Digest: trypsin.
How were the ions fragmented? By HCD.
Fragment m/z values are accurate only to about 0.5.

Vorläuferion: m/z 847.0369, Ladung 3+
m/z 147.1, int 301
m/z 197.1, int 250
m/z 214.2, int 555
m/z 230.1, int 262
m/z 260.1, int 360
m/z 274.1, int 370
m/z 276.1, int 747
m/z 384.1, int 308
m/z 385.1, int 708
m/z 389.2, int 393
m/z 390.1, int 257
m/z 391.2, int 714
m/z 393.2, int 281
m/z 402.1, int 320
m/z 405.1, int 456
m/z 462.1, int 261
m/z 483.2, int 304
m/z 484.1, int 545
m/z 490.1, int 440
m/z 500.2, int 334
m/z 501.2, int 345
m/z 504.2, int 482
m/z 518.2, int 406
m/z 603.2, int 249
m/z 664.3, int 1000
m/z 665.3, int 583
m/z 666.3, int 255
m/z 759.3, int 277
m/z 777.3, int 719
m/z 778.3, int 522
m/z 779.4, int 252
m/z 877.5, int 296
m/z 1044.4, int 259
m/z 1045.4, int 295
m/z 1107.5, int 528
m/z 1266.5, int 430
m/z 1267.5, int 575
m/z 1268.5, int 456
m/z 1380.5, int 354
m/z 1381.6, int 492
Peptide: QIC(+57.02)VC(+57.02)DNGNVLC(+57.02)DDVIC(+57.02)DELK
Probability correct: 90%
Modified residues: carbamidomethylation on C3, carbamidomethylation on C5, carbamidomethylation on C12 and carbamidomethylation on C17 | Molecular formula: C101H167N29O39S4 | Theoretical neutral mass: 2538.0859 Da | Mass error: +1.2 ppm | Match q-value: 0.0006 | Cleavage: one end was not made by the enzyme
Marked peaks: 147.1 = y1, 260.1 = y2, 389.2 = y3, 504.2 = y4, 664.3 = y5, 777.3 = y6, 1266.5 = y10, 402.1 = b3, 501.2 = b4, 384.1 = b3-H2O, 385.1 = b3-NH3, 483.2 = b4-H2O, 484.1 = b4-NH3, 1044.4 = b9-NH3, 214.2 = a2, 759.3 = y6-H2O or b6-NH3